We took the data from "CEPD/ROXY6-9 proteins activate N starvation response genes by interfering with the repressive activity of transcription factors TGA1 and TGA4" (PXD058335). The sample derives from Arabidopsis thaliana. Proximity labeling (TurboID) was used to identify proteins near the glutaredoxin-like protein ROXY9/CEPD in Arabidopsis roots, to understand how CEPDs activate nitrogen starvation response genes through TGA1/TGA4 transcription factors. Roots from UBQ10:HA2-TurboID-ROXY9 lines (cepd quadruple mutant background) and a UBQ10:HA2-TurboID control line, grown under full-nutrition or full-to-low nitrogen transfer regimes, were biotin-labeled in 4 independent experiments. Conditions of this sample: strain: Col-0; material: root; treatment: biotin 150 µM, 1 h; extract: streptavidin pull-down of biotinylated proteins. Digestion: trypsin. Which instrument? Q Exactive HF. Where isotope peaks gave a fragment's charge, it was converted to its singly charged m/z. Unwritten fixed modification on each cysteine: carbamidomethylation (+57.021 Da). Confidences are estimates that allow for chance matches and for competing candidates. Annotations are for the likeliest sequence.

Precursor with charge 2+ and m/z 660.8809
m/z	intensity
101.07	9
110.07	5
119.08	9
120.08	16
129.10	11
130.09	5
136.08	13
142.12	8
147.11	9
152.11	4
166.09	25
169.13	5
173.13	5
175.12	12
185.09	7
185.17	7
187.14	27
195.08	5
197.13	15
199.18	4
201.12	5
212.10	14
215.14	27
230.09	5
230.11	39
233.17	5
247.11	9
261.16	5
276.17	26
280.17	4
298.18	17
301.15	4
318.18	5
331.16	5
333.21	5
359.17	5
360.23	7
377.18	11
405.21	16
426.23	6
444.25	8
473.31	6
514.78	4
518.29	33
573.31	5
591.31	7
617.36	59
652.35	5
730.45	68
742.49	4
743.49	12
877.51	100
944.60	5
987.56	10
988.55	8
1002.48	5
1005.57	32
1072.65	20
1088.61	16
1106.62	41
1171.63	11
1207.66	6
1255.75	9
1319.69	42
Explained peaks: 175.12 -> y1+ +R | 276.17 -> y2+ +T | 405.21 -> y3+ +E | 518.29 -> y4+ +L | 617.36 -> y5+ +V | 730.45 -> y6+ +I | 877.51 -> y7+ +F | 1005.57 -> y8+ +Q | 1106.62 -> y9+ +T | 1207.66 -> y10+ +T | 215.14 -> b2+ +LT | 444.25 -> b4+ +TQ | 591.31 -> b5+ +F | 987.56 -> y8-H2O+ | 988.55 -> y8-NH3+ | 1088.61 -> y9-H2O+ | 197.13 -> b2-H2O+ | 298.18 -> b3-H2O+ | 426.23 -> b4-H2O+ | 573.31 -> b5-H2O+ | 187.14 -> a2+ | 212.10 -> internal TQ-H2O | 230.11 -> internal TQ | 233.17 -> internal FI-CO | 261.16 -> internal FI | 331.16 -> internal TTQ | 359.17 -> internal TQF-H2O | 360.23 -> internal FIV | 377.18 -> internal TQF | 101.07 -> imm. Q | 120.08 -> imm. F
Sequences that fit:
1) LTTQFIVLETR, probability 0.99
Molecular formula: C60H101N15O18; Precursor error: +1.8 ppm; Bonds covered: 10 of 10; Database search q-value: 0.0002; Observed mass: 1319.747 Da; Residues the ladder does not order: none